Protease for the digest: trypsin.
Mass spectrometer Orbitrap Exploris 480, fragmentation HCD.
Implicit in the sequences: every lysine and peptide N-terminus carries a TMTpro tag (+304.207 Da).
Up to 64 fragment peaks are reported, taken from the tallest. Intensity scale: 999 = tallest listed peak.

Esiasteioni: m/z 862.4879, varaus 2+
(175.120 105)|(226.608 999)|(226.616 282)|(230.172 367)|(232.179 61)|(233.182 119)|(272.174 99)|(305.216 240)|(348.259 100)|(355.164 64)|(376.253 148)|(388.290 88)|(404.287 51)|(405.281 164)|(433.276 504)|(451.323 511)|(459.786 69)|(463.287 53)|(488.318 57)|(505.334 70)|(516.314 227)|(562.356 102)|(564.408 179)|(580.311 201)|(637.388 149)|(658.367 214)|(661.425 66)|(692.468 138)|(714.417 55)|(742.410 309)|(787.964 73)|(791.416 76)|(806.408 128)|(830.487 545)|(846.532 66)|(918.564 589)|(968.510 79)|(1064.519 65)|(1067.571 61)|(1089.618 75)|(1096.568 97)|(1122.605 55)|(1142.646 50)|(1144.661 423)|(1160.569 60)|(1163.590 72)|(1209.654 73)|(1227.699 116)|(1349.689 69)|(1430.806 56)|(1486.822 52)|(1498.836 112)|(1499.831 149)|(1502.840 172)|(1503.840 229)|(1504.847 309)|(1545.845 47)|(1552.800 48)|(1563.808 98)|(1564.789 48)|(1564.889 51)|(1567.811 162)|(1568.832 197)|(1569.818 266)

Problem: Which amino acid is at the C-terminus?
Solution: Lysine, symbol K.

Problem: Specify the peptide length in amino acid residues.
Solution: It contains 9 residues.

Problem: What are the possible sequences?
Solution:
1. QM[Oxidation]PEPEQLK (0.99)

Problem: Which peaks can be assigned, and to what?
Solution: cleaved tag (305.216); internal PEQ (355.164); a1 (405.281); b1 (433.276); y1 (451.323); y5++ (459.786); b2-CH4SO (516.314); y2 (564.408); b2 (580.311); y3 (692.468); b4-CH4SO (742.410); b4 (806.408); precursor-CH4SO++ (830.487); y5 (918.564); b6-CH4SO (968.510); b7-CH4SO (1096.568); y7 (1144.661); b7 (1160.569); b8-CH4SO (1209.654); y8-CH4SO (1227.699)

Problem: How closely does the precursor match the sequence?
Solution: Expected m/z 862.4809; deviation +8.2 ppm.

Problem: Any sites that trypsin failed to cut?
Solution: It has none.